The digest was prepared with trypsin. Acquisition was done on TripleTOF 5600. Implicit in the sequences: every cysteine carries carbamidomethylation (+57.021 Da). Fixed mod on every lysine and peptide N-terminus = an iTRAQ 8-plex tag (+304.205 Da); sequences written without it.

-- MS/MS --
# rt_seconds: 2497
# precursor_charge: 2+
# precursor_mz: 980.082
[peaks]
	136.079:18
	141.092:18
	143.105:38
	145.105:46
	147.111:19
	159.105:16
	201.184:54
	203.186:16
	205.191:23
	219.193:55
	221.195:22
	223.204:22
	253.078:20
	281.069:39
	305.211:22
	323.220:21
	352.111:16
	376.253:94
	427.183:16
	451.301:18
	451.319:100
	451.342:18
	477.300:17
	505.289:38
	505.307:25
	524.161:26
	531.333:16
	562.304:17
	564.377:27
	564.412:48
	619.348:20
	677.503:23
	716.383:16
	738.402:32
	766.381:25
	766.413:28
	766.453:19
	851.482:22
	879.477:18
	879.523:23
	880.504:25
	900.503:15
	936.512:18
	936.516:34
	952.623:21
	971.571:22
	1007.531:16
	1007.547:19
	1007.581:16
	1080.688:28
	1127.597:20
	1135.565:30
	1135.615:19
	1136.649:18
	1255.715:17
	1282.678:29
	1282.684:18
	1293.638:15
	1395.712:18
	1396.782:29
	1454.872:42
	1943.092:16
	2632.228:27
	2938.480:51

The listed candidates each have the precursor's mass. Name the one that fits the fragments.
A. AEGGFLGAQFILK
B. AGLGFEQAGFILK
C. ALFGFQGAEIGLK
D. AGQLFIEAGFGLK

A. Matched b and y ions by option: 14 for A, 9 for B, 3 for C and 3 for D.

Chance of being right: 99%
Fragment matches:
m/z 451.319: y1
m/z 564.412: y2
m/z 952.623: y5
m/z 1080.688: y7
m/z 1454.872: y11
m/z 376.253: b1
m/z 505.289: b2
m/z 562.304: b3
m/z 766.413: b5
m/z 879.477: b6
m/z 936.512: b7
m/z 1007.547: b8
m/z 1135.615: b9
m/z 1282.678: b10
m/z 477.300: a2
m/z 971.571: prec-NH3++
m/z 305.211: cleaved tag